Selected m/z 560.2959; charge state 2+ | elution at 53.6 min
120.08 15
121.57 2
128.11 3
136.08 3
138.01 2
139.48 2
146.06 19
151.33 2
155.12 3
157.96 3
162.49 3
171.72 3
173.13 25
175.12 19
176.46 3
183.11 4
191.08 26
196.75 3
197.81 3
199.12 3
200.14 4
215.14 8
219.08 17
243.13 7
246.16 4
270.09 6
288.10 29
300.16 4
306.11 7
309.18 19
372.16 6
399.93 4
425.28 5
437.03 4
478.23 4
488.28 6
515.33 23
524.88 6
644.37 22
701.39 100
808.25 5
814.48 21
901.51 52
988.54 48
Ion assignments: 175.12 is y1 | 515.33 is y4 | 644.37 is y5 | 701.39 is y6 | 814.48 is y7 | 901.51 is y8 | 988.54 is y9 | 219.08 is b2 | 306.11 is b3 | 288.10 is b3-H2O | 191.08 is a2 | 215.14 is internal EL-CO | 243.13 is internal EL | 300.16 is internal LGE
Call: MSSLGELNLR - 0.99
Monoisotopic mass: 1118.5754 Da; Precursor error: +1.7 ppm; Protein: Phasin domain-containing protein (THSYN_06895, A0A2K8U536); Species: Candidatus Thiodictyon; Order not shown by the fragments: L7-L9

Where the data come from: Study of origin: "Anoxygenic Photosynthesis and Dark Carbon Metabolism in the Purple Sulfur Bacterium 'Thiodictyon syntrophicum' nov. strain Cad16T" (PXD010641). Sample origin: Candidatus Thiodictyon syntrophicum str. Cad16. Cell pellets lysed in sodium deoxycholate, sonicated, digested with iST kit; nanoLC C18 column, Q Exactive DDA, label-free quantification with MaxQuant. Sample conditions: strain: Cad16T; genome: GCA_002813775.1; material: cells from in situ dialysis bag culture; medium: autotrophic Pfennig's medium II; setting: Lake Cadagno chemocline, in situ. Proteins were cut into peptides with trypsin. Fragment spectra were generated by HCD and measured on Q Exactive.